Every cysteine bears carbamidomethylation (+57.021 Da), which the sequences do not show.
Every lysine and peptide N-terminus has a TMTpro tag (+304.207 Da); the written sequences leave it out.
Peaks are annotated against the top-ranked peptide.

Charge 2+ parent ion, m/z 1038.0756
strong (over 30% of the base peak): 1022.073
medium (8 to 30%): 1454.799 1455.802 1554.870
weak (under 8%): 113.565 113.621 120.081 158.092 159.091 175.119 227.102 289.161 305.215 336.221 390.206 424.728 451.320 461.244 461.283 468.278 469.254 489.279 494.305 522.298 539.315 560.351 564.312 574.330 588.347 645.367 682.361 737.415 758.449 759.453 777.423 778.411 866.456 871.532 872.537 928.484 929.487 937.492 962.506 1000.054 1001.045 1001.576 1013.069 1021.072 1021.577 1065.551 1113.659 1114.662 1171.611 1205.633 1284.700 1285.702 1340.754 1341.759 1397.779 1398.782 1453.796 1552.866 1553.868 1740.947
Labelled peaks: 175.119 y1, 289.161 y3, 390.206 y4, 461.244 y5, 574.330 y6, 645.367 y7, 758.449 y8, 871.532 y9, 1113.659 y11, 1453.796 y15, 1552.866 y16, 158.092 y1-NH3, 159.091 imm(W), 305.215 tag ion
Peptide: W[Dioxidation]VGGPEIELIAIATGGR (40%); alternatively none of these (60%)

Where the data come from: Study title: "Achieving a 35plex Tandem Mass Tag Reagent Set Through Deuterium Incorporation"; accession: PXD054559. Biological source: Homo sapiens. Recorded for this sample: material: cells. The enzyme used for digestion was trypsin. The fragmentation method was HCD.